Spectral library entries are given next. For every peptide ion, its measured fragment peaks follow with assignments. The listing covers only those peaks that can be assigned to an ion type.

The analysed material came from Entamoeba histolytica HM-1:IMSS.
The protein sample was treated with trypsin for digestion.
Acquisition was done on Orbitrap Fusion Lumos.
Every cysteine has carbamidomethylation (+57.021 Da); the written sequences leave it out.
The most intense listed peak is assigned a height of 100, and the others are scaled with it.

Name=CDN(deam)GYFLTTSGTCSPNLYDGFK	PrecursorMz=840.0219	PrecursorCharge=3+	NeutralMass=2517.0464
mass  abundance [%]  Annotation
953.471  100  y8
1040.505  55  y9
629.293  40  y5
742.375  38  y6
1200.534  36  y10
758.244  31  b6
466.231  28  y4
351.202  28  y3
724.359  26  y6-H2O
725.346  24  y6-NH3
276.065  24  b2
1358.603  19  y12
871.329  17  b7
477.242  17  y8^2
603.279  17  int PNLYD
611.175  15  b5
583.182  15  a5
336.119  12  int N(deam)GY
248.070  11  a2
483.186  11  int N(deam)GYF
972.374  11  b8
294.181  11  y2
730.249  11  a6
325.188  11  int PNL
954.366  11  b8-H2O
843.335  10  a7
448.115  9  b4
$$$$
ID confidence: almost certain

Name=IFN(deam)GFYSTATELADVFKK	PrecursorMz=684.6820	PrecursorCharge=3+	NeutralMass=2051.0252
mass  abundance [%]  Annotation
233.165  100  a2
1309.699  56  y12
320.124  41  int FN(deam)G
1050.581  39  y9
1121.620  33  y10
1222.667  30  y11
707.408  26  y6
820.492  23  y7
422.276  20  y3
261.160  19  b2
1472.763  19  y13
949.536  19  y8
521.344  15  y4
896.448  15  y16^2
636.371  15  y5
455.193  14  int GFYS
275.208  14  y2
969.977  12  y17^2
276.170  12  int FK
483.186  9  int N(deam)GFY
283.144  8  int FY-CO
736.882  8  y13^2
1291.687  6  y12-H2O
231.098  6  int TE
838.929  5  y15^2
311.139  5  int FY
887.444  4  y16-H2O^2
433.208  4  b4
1204.659  4  y11-H2O
300.156  4  int LAD
251.103  4  int YS
286.140  4  int ADV
$$$$
ID confidence: almost certain

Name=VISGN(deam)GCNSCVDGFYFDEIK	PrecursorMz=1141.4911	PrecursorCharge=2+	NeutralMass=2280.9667
mass  abundance [%]  Annotation
1018.488  100  y8
1133.514  99  y9
185.165  98  a2
814.397  83  y6
651.334  70  y5
1392.613  59  y11
504.267  50  y4
1479.645  47  y12
1232.584  45  y10
213.160  42  b2
260.197  35  y2
1593.686  29  y13
389.240  21  y3
1811.743  21  y15 iso1
371.229  21  y3-H2O
961.467  20  y7
1810.734  16  y15
2069.827  16  y18
392.145  14  int FDE
1753.724  13  y14
555.209  12  int YFDE
1925.770  12  y16
426.166  11  int YFD
245.077  11  int DE
362.114  9  int CNS
1576.664  9  y13-NH3
447.130  9  int N(deam)GCN
317.109  8  int SGN(deam)G
333.086  8  int N(deam)GC
275.081  8  int CN
201.124  6  int IS
263.103  6  int FD
311.139  6  int FY
2052.808  6  y18-NH3
390.108  6  int GN(deam)GC
320.124  6  int DGF
1461.637  5  y12-H2O
419.136  5  int GCNS
689.291  5  b7
283.145  5  int FY-CO
1115.500  5  y9-H2O
260.088  5  int SGN(deam)
991.900  5  y17^2
300.191  5  b3
1026.903  4  y18-NH3^2
1035.417  4  y18^2
803.334  4  b8
339.203  4  b4-H2O
1375.592  4  y11-NH3
890.368  4  b9
505.228  4  int FDEI
357.214  4  b4
1321.505  4  b13
633.327  4  y5-H2O
1214.581  4  y10-H2O
$$$$
ID confidence: almost certain